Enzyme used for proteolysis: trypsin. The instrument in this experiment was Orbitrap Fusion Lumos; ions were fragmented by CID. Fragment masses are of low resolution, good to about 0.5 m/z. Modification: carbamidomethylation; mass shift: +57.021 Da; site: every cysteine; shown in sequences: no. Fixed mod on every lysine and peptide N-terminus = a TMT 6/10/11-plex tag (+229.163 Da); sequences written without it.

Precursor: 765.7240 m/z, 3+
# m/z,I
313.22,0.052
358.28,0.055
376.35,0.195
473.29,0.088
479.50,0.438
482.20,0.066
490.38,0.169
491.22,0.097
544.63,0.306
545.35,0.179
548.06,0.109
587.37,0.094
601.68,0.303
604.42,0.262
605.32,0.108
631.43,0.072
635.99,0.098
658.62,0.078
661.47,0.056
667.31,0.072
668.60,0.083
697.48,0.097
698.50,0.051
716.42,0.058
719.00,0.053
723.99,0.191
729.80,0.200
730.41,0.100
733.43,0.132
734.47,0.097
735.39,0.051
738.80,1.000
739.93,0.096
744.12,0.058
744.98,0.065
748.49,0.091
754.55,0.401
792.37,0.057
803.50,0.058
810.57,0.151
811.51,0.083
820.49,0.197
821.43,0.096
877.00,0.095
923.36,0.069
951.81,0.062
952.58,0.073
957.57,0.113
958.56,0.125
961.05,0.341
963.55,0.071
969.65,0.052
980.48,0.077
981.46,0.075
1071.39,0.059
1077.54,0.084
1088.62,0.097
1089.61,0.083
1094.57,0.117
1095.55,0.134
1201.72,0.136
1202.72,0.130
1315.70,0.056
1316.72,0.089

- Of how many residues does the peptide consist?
  15 amino acid residues.

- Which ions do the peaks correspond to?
  y1+ +K at 376.35, y2+ +N at 490.38, y3+ +N at 604.42, y4+ +E at 733.43, y5+ +S at 820.49, y6+ +C at 980.48, y7+ +N at 1094.57, y7++ at 548.06, y14++ at 969.65, b4+ at 697.48, b5+ +L at 810.57, b6+ +M[Oxidation] at 957.57, b6++ at 479.50, b7+ +M at 1088.62, b7++ at 544.63, b8+ +L at 1201.72, b8++ at 601.68, b9+ +N at 1315.70, b9++ at 658.62, b10++ +C at 738.80, y2-NH3+ at 473.29, y3-NH3+ at 587.37, y4-NH3+ at 716.42, y5-NH3+ at 803.50, y6-NH3+ at 963.55, y7-NH3+ at 1077.54, y3+ M+1 at 605.32, b4+ M+1 at 698.50, b5+ M+1 at 811.51, y5+ M+1 at 821.43, b7+ M+1 at 1089.61, b8+ M+1 at 1202.72

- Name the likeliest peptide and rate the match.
  QPELLM[Oxidation]MLNCSENNK - good

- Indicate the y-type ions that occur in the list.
  y1, y2, y3, y4, y5, y6, y7 and y14.

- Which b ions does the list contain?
  b4, b5, b6, b7, b8, b9 and b10.

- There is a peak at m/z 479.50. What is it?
  m/z 479.50 is assigned as b6++, that is, the first 6 residues (QPELLM), charge 2+.